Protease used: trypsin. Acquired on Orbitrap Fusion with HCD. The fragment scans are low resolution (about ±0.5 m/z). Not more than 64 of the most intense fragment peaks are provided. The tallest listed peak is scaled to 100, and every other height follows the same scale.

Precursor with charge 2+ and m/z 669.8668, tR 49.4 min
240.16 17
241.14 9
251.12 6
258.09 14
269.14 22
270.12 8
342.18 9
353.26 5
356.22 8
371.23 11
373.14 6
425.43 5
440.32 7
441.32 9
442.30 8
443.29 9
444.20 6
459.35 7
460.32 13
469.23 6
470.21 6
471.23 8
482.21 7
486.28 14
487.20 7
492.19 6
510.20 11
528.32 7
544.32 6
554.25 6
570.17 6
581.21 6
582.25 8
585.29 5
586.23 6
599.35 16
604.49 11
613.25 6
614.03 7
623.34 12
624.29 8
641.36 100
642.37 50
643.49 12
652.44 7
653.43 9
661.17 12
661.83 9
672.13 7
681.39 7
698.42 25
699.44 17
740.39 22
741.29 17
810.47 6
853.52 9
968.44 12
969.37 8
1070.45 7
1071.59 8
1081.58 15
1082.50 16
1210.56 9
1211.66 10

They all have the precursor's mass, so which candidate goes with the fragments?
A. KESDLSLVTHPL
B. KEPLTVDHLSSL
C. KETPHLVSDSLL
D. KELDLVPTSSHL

Choice D (KELDLVPTSSHL).

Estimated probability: 99%
Assigned peaks: 240.16 (b2-H2O); 251.12 (y2-H2O); 258.09 (b2); 269.14 (y2); 353.26 (b3-H2O); 356.22 (y3); 371.23 (b3); 443.29 (y4); 469.23 (b4-NH3); 486.28 (b4); 544.32 (y5); 582.25 (b5-NH3); 599.35 (b5); 604.49 (b11++); 623.34 (y6-H2O); 641.36 (y6); 642.37 (y6 isotope); 661.17 (p-H2O++); 661.83 (p-NH3++); 681.39 (b6-NH3); 698.42 (b6); 740.39 (y7); 853.52 (y8); 968.44 (y9); 969.37 (y9 isotope); 1070.45 (b10); 1081.58 (y10); 1210.56 (y11)